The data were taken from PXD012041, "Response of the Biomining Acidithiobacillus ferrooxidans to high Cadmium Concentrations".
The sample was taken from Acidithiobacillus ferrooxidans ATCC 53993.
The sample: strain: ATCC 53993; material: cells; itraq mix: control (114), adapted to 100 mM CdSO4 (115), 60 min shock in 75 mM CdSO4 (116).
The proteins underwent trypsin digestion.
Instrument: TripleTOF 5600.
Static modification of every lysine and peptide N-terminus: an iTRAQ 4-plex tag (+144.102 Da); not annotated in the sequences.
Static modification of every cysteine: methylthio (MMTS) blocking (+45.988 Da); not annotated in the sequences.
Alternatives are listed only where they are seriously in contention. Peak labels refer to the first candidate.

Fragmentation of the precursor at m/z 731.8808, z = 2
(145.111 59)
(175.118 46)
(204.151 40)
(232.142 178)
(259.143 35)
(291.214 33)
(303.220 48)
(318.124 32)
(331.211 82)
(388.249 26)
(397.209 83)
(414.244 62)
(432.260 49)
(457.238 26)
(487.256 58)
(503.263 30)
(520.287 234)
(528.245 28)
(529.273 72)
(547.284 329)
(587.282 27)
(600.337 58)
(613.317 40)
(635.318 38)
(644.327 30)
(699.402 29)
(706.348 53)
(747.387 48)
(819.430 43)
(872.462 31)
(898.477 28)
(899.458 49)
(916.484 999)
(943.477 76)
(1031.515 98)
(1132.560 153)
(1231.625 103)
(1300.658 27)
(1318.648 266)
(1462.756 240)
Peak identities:
916.484 → y8
547.284 → b4
1462.756 → precursor
520.287 → y4
232.142 → b1
1132.560 → y10
1231.625 → y11
1031.515 → y9
331.211 → b2
943.477 → b8
529.273 → b4-H2O
414.244 → b3-H2O
706.348 → y6
432.260 → b3
899.458 → y8-NH3
303.220 → a2
175.118 → y1
819.430 → y7
635.318 → y5
259.143 → y2-NH3
644.327 → b5
503.263 → y4-NH3
898.477 → y8-H2O
528.245 → PIADM internal
Top hit: SVTDPIADMLTR
Confidence: near certain
Monoisotopic mass: 1461.7619 Da; Intensity explained: 78%; Bond coverage: 9 of 11; Precursor neutral mass: 1461.747 Da